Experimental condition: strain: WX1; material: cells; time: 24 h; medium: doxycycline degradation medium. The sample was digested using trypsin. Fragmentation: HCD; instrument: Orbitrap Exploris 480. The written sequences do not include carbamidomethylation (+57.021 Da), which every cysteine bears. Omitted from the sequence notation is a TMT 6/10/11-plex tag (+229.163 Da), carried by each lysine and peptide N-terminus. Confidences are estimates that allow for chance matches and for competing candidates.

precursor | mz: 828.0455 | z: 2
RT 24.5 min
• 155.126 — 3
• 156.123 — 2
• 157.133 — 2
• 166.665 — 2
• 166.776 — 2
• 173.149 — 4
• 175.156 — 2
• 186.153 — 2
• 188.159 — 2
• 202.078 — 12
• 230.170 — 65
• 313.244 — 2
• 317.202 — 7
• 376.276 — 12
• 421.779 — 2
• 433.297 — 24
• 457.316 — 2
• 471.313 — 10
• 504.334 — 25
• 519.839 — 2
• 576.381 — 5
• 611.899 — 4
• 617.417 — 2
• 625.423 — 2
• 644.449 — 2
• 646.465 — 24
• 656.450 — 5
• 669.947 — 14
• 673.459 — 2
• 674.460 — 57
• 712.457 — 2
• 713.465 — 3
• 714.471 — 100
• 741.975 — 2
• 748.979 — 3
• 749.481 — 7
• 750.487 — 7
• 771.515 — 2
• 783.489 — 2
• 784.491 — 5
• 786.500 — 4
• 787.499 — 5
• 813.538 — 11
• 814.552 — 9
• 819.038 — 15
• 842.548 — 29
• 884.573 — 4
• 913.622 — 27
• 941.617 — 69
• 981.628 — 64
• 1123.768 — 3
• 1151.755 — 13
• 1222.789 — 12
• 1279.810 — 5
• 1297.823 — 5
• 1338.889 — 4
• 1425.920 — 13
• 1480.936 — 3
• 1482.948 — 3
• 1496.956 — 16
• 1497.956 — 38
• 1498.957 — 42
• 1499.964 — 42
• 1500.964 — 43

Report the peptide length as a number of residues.
10 residues.

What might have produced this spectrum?
SKPAVPIAGK
Confidence: 99%

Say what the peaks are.
376.276	y1
433.297	y2
504.334	y3
617.417	y4
714.471	y5
813.538	y6
884.573	y7
981.628	y8
1338.889	y9
669.947	y9++
317.202	b1
674.460	b2
771.515	b3
842.548	b4
941.617	b5
471.313	b5++
519.839	b6++
1151.755	b7
576.381	b7++
1222.789	b8
611.899	b8++
1279.810	b9
656.450	b2-H2O
646.465	a2
814.552	a4
913.622	a5
819.038	precursor-H2O++
625.423	internal KPAV
230.170	whole tag

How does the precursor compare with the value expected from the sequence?
Calc. m/z 828.0448, error +0.9 ppm.

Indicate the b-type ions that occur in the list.
b1, b2, b3, b4, b5, b6, b7, b8 and b9.

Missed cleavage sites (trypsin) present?
Zero missed sites.